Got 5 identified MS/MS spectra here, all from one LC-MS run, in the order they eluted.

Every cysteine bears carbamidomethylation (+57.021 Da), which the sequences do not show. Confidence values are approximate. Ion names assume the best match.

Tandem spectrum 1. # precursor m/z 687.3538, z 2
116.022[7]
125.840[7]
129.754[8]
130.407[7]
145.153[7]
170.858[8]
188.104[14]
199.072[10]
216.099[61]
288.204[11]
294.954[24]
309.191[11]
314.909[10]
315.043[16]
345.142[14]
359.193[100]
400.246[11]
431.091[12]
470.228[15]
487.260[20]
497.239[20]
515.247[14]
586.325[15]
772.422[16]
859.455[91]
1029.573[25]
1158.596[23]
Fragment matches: 359.193 is y3 +PDK | 487.260 is y4 +Q | 586.325 is y5 +V | 772.422 is y7 +SV | 859.455 is y8 +S | 1029.573 is y10 +GI | 1158.596 is y11 +E | 216.099 is b2 +NT | 345.142 is b3 +E | 515.247 is b5 +GI | 470.228 is y4-NH3 | 199.072 is b2-NH3 | 497.239 is b5-H2O | 188.104 is a2
Suggested sequence: NTEGISSVVQPDK 99%

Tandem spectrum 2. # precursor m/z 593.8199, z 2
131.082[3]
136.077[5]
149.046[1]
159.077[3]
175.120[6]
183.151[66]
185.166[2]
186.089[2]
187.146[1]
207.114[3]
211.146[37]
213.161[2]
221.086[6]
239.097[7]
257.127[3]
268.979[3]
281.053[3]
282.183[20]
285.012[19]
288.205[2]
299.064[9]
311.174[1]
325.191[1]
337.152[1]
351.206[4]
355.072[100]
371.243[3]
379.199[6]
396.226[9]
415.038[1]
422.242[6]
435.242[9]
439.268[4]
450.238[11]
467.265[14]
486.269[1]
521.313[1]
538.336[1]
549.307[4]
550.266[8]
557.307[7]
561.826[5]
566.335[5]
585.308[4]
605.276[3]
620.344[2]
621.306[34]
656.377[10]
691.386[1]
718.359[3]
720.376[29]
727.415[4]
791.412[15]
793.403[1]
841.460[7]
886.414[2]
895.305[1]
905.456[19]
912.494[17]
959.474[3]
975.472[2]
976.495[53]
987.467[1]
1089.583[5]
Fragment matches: 175.120 is y1 +R | 288.205 is y2 +L | 435.242 is y3 +M(+15.99) | 550.266 is y4 +D | 621.306 is y5 +A | 720.376 is y6 +V | 791.412 is y7 +A | 905.456 is y8 +N | 976.495 is y9 +A | 1089.583 is y10 +I | 211.146 is b2 +PI | 282.183 is b3 +A | 396.226 is b4 +N | 467.265 is b5 +A | 566.335 is b6 +V | 371.243 is y3-CH4SO | 486.269 is y4-CH4SO | 557.307 is y5-CH4SO | 656.377 is y6-CH4SO | 727.415 is y7-CH4SO | 841.460 is y8-CH4SO | 912.494 is y9-CH4SO | 959.474 is y9-NH3 | 379.199 is b4-NH3 | 450.238 is b5-NH3 | 549.307 is b6-NH3 | 620.344 is b7-NH3 | 183.151 is a2 | 439.268 is a5 | 538.336 is a6 | 585.308 is prec-NH3++ | 186.089 is internal AN | 257.127 is internal ANA
Suggested sequence: PIANAVADM(+15.99)LR 99%

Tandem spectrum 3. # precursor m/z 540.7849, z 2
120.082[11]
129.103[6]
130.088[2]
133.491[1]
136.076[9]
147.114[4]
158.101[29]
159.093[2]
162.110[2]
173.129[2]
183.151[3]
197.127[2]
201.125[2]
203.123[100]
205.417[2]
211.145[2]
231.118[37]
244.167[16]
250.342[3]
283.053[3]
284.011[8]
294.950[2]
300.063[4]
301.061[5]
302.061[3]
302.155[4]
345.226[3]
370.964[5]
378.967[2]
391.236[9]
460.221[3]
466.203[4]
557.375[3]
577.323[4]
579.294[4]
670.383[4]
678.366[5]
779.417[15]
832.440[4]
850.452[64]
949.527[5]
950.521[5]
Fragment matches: 147.114 is y1 +K | 244.167 is y2 +P | 391.236 is y3 +F | 577.323 is y4 +W | 678.366 is y5 +T | 779.417 is y6 +T | 850.452 is y7 +A | 949.527 is y8 +V | 231.118 is b2 +MV | 302.155 is b3 +A | 129.103 is y1-H2O | 130.088 is y1-NH3 | 832.440 is y7-H2O | 203.123 is a2 | 460.221 is internal ATTW | 120.082 is immonium F | 159.093 is immonium W
Suggested sequence: MVATTWFPK 99%

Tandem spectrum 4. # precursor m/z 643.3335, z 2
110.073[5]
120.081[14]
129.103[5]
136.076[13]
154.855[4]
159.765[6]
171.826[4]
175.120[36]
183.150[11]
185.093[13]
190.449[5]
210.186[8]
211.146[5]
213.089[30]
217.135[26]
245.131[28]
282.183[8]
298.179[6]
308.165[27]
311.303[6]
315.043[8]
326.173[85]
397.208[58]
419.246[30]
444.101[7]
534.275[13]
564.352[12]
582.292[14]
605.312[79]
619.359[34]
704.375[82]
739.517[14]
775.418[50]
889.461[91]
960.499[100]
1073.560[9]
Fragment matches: 175.120 is y1 +R | 419.246 is y3 +ML | 534.275 is y4 +D | 605.312 is y5 +A | 704.375 is y6 +V | 775.418 is y7 +A | 889.461 is y8 +N | 960.499 is y9 +A | 213.089 is b2 +DP | 326.173 is b3 +I | 397.208 is b4 +A | 582.292 is b6 +NA | 308.165 is b3-H2O | 185.093 is a2 | 298.179 is a3 | 183.150 is internal PI-CO | 211.146 is internal PI | 282.183 is internal PIA
Suggested sequence: DPIANAVADMLR 99%

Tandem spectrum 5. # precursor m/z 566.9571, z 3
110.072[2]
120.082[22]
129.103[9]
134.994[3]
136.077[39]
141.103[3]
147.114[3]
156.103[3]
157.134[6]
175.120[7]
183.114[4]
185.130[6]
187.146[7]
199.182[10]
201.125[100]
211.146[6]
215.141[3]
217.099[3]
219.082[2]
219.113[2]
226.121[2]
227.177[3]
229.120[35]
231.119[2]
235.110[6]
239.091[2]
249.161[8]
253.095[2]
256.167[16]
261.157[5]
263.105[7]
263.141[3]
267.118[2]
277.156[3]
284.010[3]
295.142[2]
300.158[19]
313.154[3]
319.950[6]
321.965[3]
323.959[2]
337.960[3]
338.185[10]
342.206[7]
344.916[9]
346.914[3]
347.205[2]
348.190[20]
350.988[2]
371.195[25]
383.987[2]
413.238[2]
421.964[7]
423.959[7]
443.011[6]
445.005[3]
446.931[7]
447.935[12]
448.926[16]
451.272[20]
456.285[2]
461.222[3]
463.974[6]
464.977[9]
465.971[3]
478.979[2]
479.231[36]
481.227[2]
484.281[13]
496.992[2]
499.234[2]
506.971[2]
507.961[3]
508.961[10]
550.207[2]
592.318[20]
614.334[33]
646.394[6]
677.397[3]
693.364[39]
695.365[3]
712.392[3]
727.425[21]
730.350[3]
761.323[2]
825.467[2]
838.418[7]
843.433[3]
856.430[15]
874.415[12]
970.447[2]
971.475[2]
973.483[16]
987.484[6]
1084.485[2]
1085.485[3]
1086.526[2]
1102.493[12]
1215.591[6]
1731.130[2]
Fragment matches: 147.114 is y1 +K | 261.157 is y2 +N | 348.190 is y3 +S | 479.231 is y4 +M | 592.318 is y5 +L | 693.364 is y6 +T | 856.430 is y7 +Y | 1102.493 is y9 +DM | 1215.591 is y10 +L | 229.120 is b2 +DI | 300.158 is b3 +A | 371.195 is b4 +A | 484.281 is b5 +I | 712.392 is b7 +LD | 843.433 is b8 +M | 129.103 is y1-H2O | 461.222 is y4-H2O | 338.185 is y6-H2O++ | 838.418 is y7-H2O | 970.447 is y8-NH3 | 1084.485 is y9-H2O | 201.125 is a2 | 456.285 is a5 | 157.134 is internal IA-CO | 185.130 is internal IA | 187.146 is internal TL-CO | 199.182 is internal IL-CO | 215.141 is internal TL | 219.082 is internal MS | 227.177 is internal IL | 256.167 is internal IAA | 342.206 is internal ILD | 136.077 is immonium Y
Suggested sequence: DIAAILDMYTLMSNK 99%

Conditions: The sample originates from Homo sapiens. Fragmentation used: HCD.